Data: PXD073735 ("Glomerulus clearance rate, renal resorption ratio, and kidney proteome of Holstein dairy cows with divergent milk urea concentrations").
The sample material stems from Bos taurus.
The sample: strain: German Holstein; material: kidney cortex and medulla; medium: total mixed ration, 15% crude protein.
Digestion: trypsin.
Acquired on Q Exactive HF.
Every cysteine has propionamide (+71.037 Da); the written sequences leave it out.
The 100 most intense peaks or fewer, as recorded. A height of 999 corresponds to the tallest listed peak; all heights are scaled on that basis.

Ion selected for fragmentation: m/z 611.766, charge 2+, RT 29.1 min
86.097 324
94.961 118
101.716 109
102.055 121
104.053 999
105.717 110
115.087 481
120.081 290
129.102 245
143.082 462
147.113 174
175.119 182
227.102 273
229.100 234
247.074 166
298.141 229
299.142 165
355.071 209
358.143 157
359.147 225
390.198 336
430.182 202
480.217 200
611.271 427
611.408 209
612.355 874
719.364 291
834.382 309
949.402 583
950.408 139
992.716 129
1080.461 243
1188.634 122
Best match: AAMDDSEIAGDK (almost certain)
Mods: none
Formula: C48H79N13O22S
Share of listed intensity explained: 52%
Backbone bonds with an ion: 6 of 11
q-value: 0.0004
Source protein: MICOS complex subunit MIC60 (IMMT, F1MXX0)
Location: 247-258
Species: Bos taurus
Observed mass: 1221.517 Da
Residues whose order the peaks leave open: S6-I8, A9-D11
Identified fragments: 147.11 y1, 390.20 y4, 719.36 y7, 834.38 y8, 949.40 y9, 1080.46 y10, 143.08 b2, 129.10 y1-H2O, 115.09 a2, 247.07 int(MD), 86.10 imm(L/I), 102.06 imm(E), 104.05 imm(M), 950.41 y9 isotope